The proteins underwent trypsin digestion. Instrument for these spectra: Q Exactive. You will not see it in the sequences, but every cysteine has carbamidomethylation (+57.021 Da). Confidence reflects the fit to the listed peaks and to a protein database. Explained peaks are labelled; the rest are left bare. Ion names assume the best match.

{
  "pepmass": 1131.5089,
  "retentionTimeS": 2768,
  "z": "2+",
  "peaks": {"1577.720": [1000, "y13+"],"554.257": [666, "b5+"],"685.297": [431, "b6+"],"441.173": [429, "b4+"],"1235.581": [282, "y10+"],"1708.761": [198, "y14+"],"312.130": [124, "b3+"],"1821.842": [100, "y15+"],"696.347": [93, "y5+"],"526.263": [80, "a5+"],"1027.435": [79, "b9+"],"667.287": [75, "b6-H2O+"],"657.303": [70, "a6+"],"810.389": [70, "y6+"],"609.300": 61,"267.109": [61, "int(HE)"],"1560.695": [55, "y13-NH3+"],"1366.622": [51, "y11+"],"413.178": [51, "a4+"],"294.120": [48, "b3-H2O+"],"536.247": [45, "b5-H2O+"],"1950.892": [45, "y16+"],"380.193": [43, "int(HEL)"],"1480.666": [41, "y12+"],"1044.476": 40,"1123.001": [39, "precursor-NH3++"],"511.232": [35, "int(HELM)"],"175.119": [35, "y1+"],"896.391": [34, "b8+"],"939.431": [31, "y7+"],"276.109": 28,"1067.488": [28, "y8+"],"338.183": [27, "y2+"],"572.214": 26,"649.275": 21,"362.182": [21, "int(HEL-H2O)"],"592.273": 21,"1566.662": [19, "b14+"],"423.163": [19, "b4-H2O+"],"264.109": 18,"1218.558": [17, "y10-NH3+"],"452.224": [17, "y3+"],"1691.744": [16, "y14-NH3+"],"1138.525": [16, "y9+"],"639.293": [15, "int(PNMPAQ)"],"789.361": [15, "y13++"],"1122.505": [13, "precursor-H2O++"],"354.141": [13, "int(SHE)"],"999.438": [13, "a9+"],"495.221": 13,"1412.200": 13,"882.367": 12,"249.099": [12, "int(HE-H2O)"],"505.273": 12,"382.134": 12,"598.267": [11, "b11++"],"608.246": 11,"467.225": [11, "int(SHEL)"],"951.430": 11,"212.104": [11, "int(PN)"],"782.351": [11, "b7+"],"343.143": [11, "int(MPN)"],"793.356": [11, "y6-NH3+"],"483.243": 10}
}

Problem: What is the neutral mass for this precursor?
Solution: From (m/z − 1.00728) × 2 we get 2261.003 Da.

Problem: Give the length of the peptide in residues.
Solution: A total of 19 residues.

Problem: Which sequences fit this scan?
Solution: {"SSHELMPNMPAQENPFNYR": "99%"}

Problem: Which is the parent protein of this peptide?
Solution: Z-ring associated protein G (GPY51_09040, A0A6L9JIK1), residues 80 to 98.

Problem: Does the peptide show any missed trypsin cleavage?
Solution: No missed sites.